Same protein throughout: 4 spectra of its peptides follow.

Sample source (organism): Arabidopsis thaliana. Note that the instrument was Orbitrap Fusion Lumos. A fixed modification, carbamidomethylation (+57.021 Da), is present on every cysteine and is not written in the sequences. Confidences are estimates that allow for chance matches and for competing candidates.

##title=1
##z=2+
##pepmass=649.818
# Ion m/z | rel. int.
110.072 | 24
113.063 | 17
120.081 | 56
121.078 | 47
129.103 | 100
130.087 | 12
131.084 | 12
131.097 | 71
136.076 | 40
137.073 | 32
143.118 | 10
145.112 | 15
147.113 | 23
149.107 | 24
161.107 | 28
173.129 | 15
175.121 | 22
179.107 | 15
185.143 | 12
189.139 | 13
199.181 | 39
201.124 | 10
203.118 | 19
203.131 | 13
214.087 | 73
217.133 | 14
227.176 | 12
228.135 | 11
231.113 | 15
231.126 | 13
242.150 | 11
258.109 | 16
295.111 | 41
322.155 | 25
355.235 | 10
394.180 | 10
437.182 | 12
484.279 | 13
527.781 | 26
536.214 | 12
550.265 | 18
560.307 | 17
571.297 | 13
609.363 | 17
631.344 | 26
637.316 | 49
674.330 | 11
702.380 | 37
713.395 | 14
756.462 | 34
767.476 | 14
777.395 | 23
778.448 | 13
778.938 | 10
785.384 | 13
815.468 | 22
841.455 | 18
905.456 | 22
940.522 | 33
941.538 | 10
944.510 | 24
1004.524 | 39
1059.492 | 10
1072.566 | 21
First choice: FM[+15.9949]VQNIIDM[+15.9949]R
Assignment confidence: 99%
Ions assigned: {"imm. F": 120.08, "y1+": 175.12, "b2-CH4SO+": 231.11, "b2+": 295.11, "y2+": 322.16, "b3+": 394.18, "y3+": 437.18, "y4+": 550.27, "y6-CH4SO+": 713.40, "y6+": 777.40, "y7-CH4SO+": 841.46, "y7+": 905.46, "y8-CH4SO+": 940.52, "y8-CH4SO+ iso1": 941.54, "y8+": 1004.52}

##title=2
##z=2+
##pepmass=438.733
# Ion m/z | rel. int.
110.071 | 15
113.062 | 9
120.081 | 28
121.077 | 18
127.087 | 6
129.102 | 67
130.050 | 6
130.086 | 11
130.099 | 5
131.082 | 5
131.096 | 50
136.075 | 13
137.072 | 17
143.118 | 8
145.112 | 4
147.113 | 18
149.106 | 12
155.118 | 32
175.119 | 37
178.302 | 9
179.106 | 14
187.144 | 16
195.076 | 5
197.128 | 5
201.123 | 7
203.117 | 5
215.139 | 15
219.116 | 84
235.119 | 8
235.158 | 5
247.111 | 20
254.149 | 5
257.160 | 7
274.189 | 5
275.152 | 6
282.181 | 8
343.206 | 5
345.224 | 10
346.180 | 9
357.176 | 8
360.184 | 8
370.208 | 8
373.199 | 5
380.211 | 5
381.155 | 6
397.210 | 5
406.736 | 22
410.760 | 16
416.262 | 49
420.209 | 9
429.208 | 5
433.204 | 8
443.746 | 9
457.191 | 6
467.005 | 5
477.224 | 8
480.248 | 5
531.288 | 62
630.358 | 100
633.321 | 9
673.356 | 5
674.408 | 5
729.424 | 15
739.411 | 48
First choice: M[+15.9949]VVDAAVR
Assignment confidence: 99%
Ions assigned: {"y1+": 175.12, "a2+": 219.12, "b2+": 247.11, "y2-NH3+": 257.16, "y2+": 274.19, "b3-CH4SO+": 282.18, "y3+": 345.22, "b3+": 346.18, "VDAA internal": 357.18, "b4-CH4SO+": 397.21, "prec-CH4SO++": 406.74, "y4+": 416.26, "y5+": 531.29, "y6+": 630.36, "y7+": 729.42}

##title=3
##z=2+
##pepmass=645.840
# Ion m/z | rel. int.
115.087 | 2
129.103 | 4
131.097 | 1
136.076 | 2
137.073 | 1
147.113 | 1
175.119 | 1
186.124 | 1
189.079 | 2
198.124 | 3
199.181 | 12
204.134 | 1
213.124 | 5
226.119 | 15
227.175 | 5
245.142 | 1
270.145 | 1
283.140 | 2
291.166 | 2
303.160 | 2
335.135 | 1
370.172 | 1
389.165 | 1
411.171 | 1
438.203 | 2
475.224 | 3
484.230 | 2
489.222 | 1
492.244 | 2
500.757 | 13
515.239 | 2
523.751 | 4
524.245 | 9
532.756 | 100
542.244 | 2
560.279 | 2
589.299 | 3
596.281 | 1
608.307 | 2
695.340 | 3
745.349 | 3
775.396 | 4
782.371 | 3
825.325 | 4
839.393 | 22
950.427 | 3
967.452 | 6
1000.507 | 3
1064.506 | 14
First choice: LLPQGSSGIM[+15.9949]SGK
Assignment confidence: 99%
Ions assigned: {"y1-H2O+": 129.10, "y1+": 147.11, "y2-H2O+": 186.12, "PQ-CO internal": 198.12, "a2+": 199.18, "y2+": 204.13, "PQ internal": 226.12, "b2+": 227.18, "PQG internal": 283.14, "y3+": 291.17, "PQGS internal": 370.17, "y4+": 438.20, "y10-H2O++": 475.22, "y10++": 484.23, "y11-CH4SO++": 500.76, "y11-H2O++": 523.75, "y11-NH3++": 524.25, "y11++": 532.76, "y12++": 589.30, "y6+": 608.31, "y7+": 695.34, "y9-CH4SO+": 775.40, "y8+": 782.37, "y9+": 839.39, "y10-NH3+": 950.43, "y10+": 967.45, "b10+": 1000.51, "y11+": 1064.51}

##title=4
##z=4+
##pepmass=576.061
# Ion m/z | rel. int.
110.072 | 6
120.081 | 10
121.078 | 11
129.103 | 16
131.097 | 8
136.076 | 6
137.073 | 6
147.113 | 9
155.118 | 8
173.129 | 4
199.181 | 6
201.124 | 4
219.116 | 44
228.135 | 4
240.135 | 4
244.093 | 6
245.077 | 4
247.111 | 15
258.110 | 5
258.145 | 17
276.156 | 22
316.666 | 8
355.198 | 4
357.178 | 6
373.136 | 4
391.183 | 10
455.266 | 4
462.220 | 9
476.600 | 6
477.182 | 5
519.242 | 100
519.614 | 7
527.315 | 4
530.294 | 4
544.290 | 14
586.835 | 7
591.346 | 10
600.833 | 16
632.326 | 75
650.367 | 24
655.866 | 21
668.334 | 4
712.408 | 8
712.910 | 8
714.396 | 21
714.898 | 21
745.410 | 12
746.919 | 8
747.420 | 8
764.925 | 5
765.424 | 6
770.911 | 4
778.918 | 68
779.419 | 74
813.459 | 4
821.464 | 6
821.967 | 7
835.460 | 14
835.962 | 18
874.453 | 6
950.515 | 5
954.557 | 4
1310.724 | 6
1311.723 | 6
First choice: M[+15.9949]VPEKIVHHIVQELLGADEK
Assignment confidence: 99%
Ions assigned: {"imm. H": 110.07, "y1-H2O+": 129.10, "y1+": 147.11, "a2+": 219.12, "VQ internal": 228.14, "GAD internal": 244.09, "DE internal": 245.08, "b2+": 247.11, "QE internal": 258.11, "y2-H2O+": 258.15, "y2+": 276.16, "y6++": 316.67, "PEK internal": 355.20, "VQE internal": 357.18, "GADE internal": 373.14, "y3+": 391.18, "y4+": 462.22, "b12+++": 476.60, "y5+": 519.24, "b13+++": 519.61, "b9++": 544.29, "b10++": 600.83, "y6+": 632.33, "b11++": 650.37, "y7+": 745.41, "b13++": 778.92, "b13++ iso1": 779.42, "b7+": 813.46, "b14++": 835.46, "b14++ iso1": 835.96, "y8+": 874.45, "b8+": 950.52}

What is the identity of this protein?
Eukaryotic translation initiation factor isoform 4G-1 (EIF(ISO)4G1, Q93ZT6).

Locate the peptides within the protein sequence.
MVPEKIVHHIVQELLGADEK (356-375), FMVQNIIDMR (429-438), LLPQGSSGIMSGK (555-567), MVVDAAVR (748-755).

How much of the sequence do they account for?
The covered part amounts to 51 of 780 residues (7%).